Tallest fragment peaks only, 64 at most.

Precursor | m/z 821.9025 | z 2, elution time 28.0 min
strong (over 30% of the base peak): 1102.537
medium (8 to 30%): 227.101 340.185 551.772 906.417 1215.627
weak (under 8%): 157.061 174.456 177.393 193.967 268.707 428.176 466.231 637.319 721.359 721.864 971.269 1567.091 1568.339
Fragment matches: 637.319 (y5), 906.417 (y8 +GPD), 1102.537 (y10 +PV), 551.772 (y10(2+)), 1215.627 (y11 +L), 721.359 (y13(2+) +PE), 428.176 (b4), 227.101 (internal PE), 340.185 (internal PEL), 466.231 (internal PVGPD), 721.864 (y13(2+) iso1)
ID: NSPELPVGPDFDEVK (fairly high, 90%)
Modified residues: none | Chemical formula: C73H111N17O26 | Backbone bonds with an ion: 5 of 14 | Source protein: Serine/threonine-protein phosphatase 2A (SS50377_10370, V6LX20) | Taxon: Spironucleus salmonicida | Measured neutral mass: 1641.790 Da | Order not shown by the fragments: N1-S2, P3-E4, P6-V7, G8-D10, F11-K15

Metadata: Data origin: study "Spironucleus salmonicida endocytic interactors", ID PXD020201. The specimen is from Spironucleus salmonicida. Proteins were proteolysed with trypsin. Measurements were performed with Orbitrap Fusion Lumos as the instrument.